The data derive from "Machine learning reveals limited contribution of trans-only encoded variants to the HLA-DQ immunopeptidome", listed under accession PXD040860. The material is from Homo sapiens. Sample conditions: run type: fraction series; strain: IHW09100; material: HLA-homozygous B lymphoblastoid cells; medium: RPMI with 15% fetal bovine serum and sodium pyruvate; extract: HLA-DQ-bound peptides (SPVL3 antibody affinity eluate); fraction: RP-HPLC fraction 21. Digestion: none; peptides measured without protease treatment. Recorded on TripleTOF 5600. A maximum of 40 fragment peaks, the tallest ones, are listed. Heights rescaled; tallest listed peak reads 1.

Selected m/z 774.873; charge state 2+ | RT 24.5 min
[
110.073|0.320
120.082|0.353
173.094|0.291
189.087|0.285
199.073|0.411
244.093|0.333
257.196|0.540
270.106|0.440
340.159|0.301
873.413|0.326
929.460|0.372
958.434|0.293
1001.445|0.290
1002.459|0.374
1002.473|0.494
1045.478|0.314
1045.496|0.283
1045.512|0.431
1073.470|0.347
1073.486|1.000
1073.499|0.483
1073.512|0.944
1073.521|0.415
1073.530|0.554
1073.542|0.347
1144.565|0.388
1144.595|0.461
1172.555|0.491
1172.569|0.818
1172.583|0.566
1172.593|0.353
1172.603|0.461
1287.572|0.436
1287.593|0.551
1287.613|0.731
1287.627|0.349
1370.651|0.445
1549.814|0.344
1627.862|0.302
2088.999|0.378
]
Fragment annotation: 244.093 b2 +NE; 1002.459 b8; 1073.499 b9 +A; 1172.569 b10 +V; 1287.593 b11 +D; 1172.603 y11-H2O; 1287.627 y12-H2O; 1045.512 a9; 1144.565 a10
Best hit: NEDLRSWTAVDTAA (confidence 0.90)
Modifications: none | Calculated mass: 1547.7216 Da | Intensity explained: 24% | Bond coverage: 5 of 13 | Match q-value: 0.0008 | Protein: HLA class I histocompatibility antigen, alpha chain E (HLA-E, P13747) | Protein's organism: Homo sapiens | Measured neutral mass: 1547.731 Da